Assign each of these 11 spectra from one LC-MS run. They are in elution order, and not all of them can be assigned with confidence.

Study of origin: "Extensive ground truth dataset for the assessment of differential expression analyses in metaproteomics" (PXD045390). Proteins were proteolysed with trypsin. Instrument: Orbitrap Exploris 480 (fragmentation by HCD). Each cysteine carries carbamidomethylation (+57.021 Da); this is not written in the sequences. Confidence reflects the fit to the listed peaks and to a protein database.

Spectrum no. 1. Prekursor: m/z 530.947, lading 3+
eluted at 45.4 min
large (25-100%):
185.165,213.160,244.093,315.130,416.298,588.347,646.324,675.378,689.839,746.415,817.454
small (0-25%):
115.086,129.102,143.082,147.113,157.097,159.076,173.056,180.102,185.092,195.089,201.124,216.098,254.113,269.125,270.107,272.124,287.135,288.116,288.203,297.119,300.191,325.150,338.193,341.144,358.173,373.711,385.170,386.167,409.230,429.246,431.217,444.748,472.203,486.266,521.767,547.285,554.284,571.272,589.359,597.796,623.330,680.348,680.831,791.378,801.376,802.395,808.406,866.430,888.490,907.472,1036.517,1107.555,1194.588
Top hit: VLSPSAEVQGHGPGQK 0.99
Molecular formula: C68H111N21O23; Explained intensity: 38%; Cleavages seen: 12 of 15; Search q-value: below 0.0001
Interpreted peaks:
ion	m/z
y1-H2O	129.102
y1	147.113
a2	185.165
b2	213.160
int SPS-H2O	254.113
int SPS	272.124
b3	300.191
int PSAE	385.170
y4	429.246
y13³⁺	431.217
y5	486.266
y11²⁺	554.284
y12²⁺	597.796
y6	623.330
y13²⁺	646.324
y7	680.348
y14-H2O²⁺	680.831
y14²⁺	689.839
y8-NH3	791.378
y8	808.406
y9	907.472
y10	1036.517
y11	1107.555
y12	1194.588

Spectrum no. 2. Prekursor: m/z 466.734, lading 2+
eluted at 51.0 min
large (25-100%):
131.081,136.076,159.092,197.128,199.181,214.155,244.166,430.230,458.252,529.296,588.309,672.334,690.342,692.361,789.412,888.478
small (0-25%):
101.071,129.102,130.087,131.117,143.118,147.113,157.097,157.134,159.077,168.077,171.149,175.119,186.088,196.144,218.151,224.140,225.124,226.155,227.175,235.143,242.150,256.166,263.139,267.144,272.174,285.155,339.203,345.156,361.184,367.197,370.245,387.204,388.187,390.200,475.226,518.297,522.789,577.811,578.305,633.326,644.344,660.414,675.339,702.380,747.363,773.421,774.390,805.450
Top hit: SAWLNGER 0.90
Molecular formula: C40H61N13O13; Explained intensity: 13%; Cleavages seen: 5 of 7; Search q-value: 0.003
Interpreted peaks:
ion	m/z
a2	131.081
b2	159.077
Imm-W	159.092
y1	175.119
b3	345.156
y3	361.184
y4	475.226
y5	588.309
y6	774.390
Apparently also in the isolation window: ILQGVVVGDKNEK (3+), giving y1 147.113, b2 227.175, y3 390.200, y4 518.297, y5 633.326, y6 690.342, y7 789.412, y8 888.478

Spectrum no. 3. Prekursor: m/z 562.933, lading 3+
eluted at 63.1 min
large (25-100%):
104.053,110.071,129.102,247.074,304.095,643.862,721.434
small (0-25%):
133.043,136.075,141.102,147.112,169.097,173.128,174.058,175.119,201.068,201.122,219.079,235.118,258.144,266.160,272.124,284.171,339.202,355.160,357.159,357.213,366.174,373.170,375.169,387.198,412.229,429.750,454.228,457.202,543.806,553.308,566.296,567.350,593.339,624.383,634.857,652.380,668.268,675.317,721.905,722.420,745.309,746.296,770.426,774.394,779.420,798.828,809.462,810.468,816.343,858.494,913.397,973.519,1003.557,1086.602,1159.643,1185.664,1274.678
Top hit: LHNFYVPAGGDEPDR 0.90
Molecular formula: C75H107N21O24; Explained intensity: 14%; Cleavages seen: 6 of 14; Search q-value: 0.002
Interpreted peaks:
ion	m/z
Imm-H	110.071
Imm-Y	136.075
y1	175.119
y3	387.198
y9²⁺	457.202
b5	675.317
y7	745.309
b6	774.394
y8	816.343
y9	913.397

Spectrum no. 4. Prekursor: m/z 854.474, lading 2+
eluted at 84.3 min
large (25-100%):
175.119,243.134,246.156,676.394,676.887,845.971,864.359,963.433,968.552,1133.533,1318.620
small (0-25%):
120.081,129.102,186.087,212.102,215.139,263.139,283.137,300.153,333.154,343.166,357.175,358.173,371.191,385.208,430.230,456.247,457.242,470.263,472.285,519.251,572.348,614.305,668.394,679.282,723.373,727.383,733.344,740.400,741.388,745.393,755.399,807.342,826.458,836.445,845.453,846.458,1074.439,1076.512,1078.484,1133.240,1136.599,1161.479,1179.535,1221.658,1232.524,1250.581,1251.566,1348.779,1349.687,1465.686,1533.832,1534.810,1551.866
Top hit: AGIDLNRPGLEIVNAR 0.90
Molecular formula: C73H126N24O23; Explained intensity: 31%; Cleavages seen: 7 of 15; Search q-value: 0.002
Interpreted peaks:
ion	m/z
y1	175.119
y2	246.156
int GLE	300.153
y3-NH3	343.166
b4	357.175
int IDLN	456.247
b5	470.263
y5	572.348
y12²⁺	676.394
b7-NH3	723.373
b7	740.400
precursor-NH3²⁺	845.971
y9	968.552
b11	1136.599
y11-NH3	1221.658
b13	1348.779
b15	1533.832
Apparently also in the isolation window: LEFGQGLVGQCASDAR (2+), giving b2 243.134, y5 519.251, y6 679.282, y7 807.342, y8 864.359, y9 963.433, y10 1076.512, y11 1133.533, y13 1318.620, y14 1465.686

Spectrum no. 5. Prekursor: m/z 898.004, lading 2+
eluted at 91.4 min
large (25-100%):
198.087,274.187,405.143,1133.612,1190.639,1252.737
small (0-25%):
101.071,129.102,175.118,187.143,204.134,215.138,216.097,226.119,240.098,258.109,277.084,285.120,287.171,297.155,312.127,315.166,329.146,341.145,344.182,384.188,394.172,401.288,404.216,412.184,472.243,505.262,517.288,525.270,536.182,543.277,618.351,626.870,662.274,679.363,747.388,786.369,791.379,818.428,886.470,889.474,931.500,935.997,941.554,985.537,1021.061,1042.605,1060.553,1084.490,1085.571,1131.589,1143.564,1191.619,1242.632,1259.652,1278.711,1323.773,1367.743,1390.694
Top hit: TIEQAPLTANNAAVIIR 0.99
Molecular formula: C78H135N23O25; Explained intensity: 28%; Cleavages seen: 8 of 16; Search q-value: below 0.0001
Interpreted peaks:
ion	m/z
Imm-Q	101.071
y1	175.118
a2	187.143
b2	215.138
int QAP	297.155
int EQA	329.146
b3	344.182
y3	401.288
b4	472.243
b5-H2O	525.270
b5	543.277
y12-NH3²⁺	618.351
y12²⁺	626.870
y9	941.554
y10	1042.605
y12	1252.737
y13	1323.773
Apparently also in the isolation window: M(ox)EQMQAEIAELTAEGK (2+), giving y2 204.134, b2 277.084, y4 404.216, b3 405.143, y5 505.262, b4 536.182, y7 747.388, y8 818.428, y10 1060.553, y11 1131.589, y12 1259.652, y13 1390.694

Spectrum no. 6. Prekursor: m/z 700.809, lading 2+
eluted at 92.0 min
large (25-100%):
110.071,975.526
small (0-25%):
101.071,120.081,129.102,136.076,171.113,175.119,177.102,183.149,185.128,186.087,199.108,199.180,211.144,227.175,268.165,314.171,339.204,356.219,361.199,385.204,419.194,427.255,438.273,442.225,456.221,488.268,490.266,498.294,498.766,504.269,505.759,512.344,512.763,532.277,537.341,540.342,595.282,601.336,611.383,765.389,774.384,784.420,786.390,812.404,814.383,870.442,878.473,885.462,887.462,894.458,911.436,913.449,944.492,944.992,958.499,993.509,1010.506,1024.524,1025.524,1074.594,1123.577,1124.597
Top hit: YDNDFGNEWLK 0.60
Interpreted peaks:
ion	m/z
Imm-F	120.081
y1-H2O	129.102
Imm-Y	136.076
Apparently also in the isolation window: LPTGYIQNHVPLGLYQER (3+), giving y1 175.119, b2 211.144, b5 532.277, y4 595.282, y6 765.389, y7 878.473, b8 887.462, y8 975.526, b9 1024.524, y9 1074.594

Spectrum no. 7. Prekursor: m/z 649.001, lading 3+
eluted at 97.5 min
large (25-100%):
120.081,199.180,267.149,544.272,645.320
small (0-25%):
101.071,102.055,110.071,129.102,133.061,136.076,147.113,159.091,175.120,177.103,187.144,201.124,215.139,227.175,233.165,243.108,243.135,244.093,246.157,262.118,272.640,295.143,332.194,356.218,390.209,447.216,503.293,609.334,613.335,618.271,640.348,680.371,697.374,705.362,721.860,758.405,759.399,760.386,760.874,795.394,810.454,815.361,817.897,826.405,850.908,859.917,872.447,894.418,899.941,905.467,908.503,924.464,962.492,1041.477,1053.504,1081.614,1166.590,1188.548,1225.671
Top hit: IIEFGCGSGTLLGHLTNR 0.99
Molecular formula: C84H137N25O26S; Explained intensity: 44%; Cleavages seen: 11 of 17; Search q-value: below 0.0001
Interpreted peaks:
ion	m/z
Imm-E	102.055
Imm-H	110.071
Imm-F	120.081
y1	175.120
int TL-CO	187.144
a2	199.180
int TL	215.139
b2	227.175
int IE	243.135
b3	356.218
y3	390.209
b4	503.293
y12²⁺	613.335
y5	640.348
y6	697.374
b14²⁺	721.860
y15²⁺	795.394
y7	810.454
y16-H2O²⁺	850.908
y16²⁺	859.917
y10	1081.614
y12	1225.671
Apparently also in the isolation window: FFNQDKGFGFITPDGGAK (3+), giving y1 147.113, b2 295.143, y4 332.194, y5 447.216, y6 544.272, y7 645.320, y8 758.405, y9 905.467, y10 962.492, b9 1041.477, y12 1166.590, b10 1188.548

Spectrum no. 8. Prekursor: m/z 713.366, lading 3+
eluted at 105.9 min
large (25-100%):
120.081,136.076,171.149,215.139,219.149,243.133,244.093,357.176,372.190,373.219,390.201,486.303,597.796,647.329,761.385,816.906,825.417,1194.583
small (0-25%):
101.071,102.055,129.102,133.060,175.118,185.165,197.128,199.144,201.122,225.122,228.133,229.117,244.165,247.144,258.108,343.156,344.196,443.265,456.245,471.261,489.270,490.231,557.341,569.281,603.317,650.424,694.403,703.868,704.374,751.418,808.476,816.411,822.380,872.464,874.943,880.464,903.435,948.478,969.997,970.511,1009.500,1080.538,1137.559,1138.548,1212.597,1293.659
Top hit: ELFVQDLVGGAEEGHALPTR 0.99
Molecular formula: C94H148N26O31; Explained intensity: 81%; Cleavages seen: 17 of 19; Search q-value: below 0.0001
Interpreted peaks:
ion	m/z
Imm-Q	101.071
a1	102.055
Imm-F	120.081
y1	175.118
int DL-CO	201.122
a2	215.139
int FV-CO	219.149
b2-H2O	225.122
int VQ	228.133
int DL	229.117
b2	243.133
int QD	244.093
int FV	247.144
int GAE	258.108
int QDL	357.176
b3-H2O	372.190
y3	373.219
b3	390.201
int VQDL	456.245
b4-H2O	471.261
y4	486.303
b4	489.270
int FVQD	490.231
y5	557.341
y11²⁺	569.281
y12²⁺	597.796
y13²⁺	647.329
y6	694.403
y14²⁺	703.868
y14²⁺ M+1	704.374
y7	751.418
y15²⁺	761.385
y16-H2O²⁺	816.411
y16-NH3²⁺	816.906
y16²⁺	825.417
y17²⁺	874.943
y8	880.464
y18²⁺	948.478
y9	1009.500
y10	1080.538
y11	1137.559
y12	1194.583
y13	1293.659

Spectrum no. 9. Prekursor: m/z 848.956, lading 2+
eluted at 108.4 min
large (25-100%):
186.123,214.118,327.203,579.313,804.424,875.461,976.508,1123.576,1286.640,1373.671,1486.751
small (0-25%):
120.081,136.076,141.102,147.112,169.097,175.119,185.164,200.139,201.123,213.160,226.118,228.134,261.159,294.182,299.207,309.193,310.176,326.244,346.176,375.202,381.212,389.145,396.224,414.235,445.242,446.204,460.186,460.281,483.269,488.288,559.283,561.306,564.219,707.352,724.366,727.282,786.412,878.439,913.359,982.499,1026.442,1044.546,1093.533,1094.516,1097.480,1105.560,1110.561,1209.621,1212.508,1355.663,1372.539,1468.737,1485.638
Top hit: LFNIVQPQTAYFGAK 0.90
Molecular formula: C81H121N19O21; Explained intensity: 9%; Cleavages seen: 6 of 14; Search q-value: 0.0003
Interpreted peaks:
ion	m/z
Imm-F	120.081
Imm-Y	136.076
y1	147.112
y2-H2O	200.139
y2-NH3	201.123
b2	261.159
b3	375.202
b4	488.288
y9	982.499
y10-NH3	1093.533
y10	1110.561
y11	1209.621
Apparently also in the isolation window: LVLCDALWYCNDR (2+), giving y1 175.119, b2 213.160, b3 326.244, y4 564.219, y5 727.282, y6 913.359, y7 1026.442, y8 1097.480, y9 1212.508, y10 1372.539

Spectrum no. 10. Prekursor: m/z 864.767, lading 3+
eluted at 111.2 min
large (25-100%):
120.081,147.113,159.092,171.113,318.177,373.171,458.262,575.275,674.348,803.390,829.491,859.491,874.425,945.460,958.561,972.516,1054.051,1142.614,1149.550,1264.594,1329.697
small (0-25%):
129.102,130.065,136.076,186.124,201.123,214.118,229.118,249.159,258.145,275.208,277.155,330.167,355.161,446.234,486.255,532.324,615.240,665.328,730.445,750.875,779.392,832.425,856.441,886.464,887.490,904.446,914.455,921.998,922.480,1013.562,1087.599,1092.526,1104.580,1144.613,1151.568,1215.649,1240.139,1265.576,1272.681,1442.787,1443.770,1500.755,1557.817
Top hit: LYVRPSLPSEWDGFAAEVEQGGGK 0.50; or IYVRPSLPSEWDGFAAEVEQGGGK 0.50
The sequence fits with Ile and with Leu.
Interpreted peaks (top candidate):
ion	m/z
Imm-F	120.081
y1-H2O	129.102
Imm-Y	136.076
y1	147.113
Imm-W	159.092
y2-H2O	186.124
int SL	201.123
int EV	229.118
a2	249.159
b2	277.155
y4	318.177
y5	446.234
b4	532.324
y6	575.275
int PSEWD	615.240
y7	674.348
b13²⁺	750.875
y8	803.390
b7	829.491
y9	874.425
y10	945.460
b9	1013.562
y11	1092.526
b10	1142.614
y12	1149.550
y13	1264.594
b13	1500.755

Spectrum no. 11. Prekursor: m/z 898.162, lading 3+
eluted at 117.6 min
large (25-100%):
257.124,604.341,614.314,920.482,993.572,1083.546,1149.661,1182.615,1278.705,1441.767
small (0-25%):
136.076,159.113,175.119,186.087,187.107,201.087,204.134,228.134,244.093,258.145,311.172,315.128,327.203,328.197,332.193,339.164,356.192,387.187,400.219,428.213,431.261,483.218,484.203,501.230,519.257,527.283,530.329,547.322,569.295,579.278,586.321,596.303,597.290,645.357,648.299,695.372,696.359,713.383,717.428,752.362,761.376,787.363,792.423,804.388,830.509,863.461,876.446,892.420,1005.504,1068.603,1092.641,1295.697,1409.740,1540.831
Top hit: GIVGDGKPAATVFSGPAVPLDNVEIIR 0.60
Interpreted peaks:
ion	m/z
y1	175.119
b4	327.203
y4	530.329
y9	1068.603
y10-H2O	1149.661
Apparently also in the isolation window: SVAENIVYGAFDVVQGK (2+), giving b2 187.107, y2 204.134, b3 258.145, y3 332.193, b4 387.187, y4 431.261, b5 501.230, b6 614.314, y6 645.357, b7 713.383, y7 792.423, y8 863.461, b8 876.446, y9 920.482, y10 1083.546, y11 1182.615, y12 1295.697, y13 1409.740